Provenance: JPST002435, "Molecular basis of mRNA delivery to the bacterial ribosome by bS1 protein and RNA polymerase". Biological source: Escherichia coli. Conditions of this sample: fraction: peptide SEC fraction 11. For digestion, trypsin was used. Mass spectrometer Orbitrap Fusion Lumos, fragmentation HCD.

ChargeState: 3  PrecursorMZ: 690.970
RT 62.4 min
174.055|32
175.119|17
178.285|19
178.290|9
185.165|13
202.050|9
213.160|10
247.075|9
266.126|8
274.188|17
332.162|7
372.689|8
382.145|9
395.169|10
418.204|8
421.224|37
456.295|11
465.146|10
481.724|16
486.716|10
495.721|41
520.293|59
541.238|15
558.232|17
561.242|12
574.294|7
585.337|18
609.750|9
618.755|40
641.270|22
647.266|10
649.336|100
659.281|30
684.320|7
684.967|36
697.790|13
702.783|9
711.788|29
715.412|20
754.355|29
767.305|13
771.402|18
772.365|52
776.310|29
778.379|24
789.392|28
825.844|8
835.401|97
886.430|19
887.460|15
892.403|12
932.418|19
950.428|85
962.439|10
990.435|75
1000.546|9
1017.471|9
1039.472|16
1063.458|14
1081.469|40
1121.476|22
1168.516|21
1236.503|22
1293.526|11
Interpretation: AGHEYTLW[Dioxidation]MDGEEVM[Oxidation]VR, probability 90%
Modified residues: dioxidation on W8 and oxidation on M15
Formula: C88H131N23O31S2
Matched intensity: 81%
Bond coverage: 14 of 16
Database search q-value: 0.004
Source protein: UPF0231 protein YacL (yacL, P0A8E6)
Order taken from the database: A1-H3
Identified fragments: 649.336 [y5], 835.401 [y7], 950.428 [y8], 990.435 [b8], 520.293 [y4], 772.365 [b7], 495.721 [b8++], 1081.469 [y9], 618.755 [b10++], 421.224 [y3], 684.967 [p-H2O+++], 659.281 [b6], 711.788 [b12++], 754.355 [b7-H2O], 776.310 [b13++], 778.379 [y6], 1121.476 [b9], 641.270 [b6-H2O], 1236.503 [b10], 886.430 [y8-CH4SO], 932.418 [y8-H2O], 585.337 [y5-CH4SO], 771.402 [y7-CH4SO], 274.188 [y2], 558.232 [b5], 175.119 [y1], 541.238 [y9++], 1063.458 [y9-H2O], 767.305 [b13-H2O++], 561.242 [b9++], 1293.526 [b11], 456.295 [y4-CH4SO], 395.169 [b4], 647.266 [b11++], 962.439 [a8], 486.716 [b8-H2O++], 465.146 [int W[Dioxidation]MD], 702.783 [b12-H2O++], 1017.471 [y9-CH4SO], 247.075 [int MD], 609.750 [b10-H2O++], 418.204 [y7++], 266.126 [b3], 825.844 [b14++], 332.162 [int LW[Dioxidation]]